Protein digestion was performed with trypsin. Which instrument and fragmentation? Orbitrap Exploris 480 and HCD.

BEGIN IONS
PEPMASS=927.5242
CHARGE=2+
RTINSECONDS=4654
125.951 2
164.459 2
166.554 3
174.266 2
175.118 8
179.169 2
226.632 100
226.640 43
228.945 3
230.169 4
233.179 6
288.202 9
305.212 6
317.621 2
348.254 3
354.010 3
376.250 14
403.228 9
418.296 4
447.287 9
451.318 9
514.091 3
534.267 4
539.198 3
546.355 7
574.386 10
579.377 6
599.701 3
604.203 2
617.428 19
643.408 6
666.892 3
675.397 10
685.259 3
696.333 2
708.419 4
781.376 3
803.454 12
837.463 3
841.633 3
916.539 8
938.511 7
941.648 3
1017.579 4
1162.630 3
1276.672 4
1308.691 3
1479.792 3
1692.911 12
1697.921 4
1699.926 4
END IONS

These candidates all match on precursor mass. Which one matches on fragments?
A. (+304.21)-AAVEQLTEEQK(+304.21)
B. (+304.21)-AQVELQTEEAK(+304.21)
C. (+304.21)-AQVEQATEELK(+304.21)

Option A. Ion types: b and y; matched: 13 for A, 2 for B and 2 for C.

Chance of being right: 0.99
Peak labels:
305.21,whole tag
348.25,a1+
376.25,b1+
447.29,b2+
451.32,y1+
546.36,b3+
579.38,y2+
675.40,b4+
708.42,y3+
803.45,b5+
837.46,y4+
916.54,b6+
938.51,y5+
1017.58,b7+
1162.63,y7-NH3+
1308.69,y8+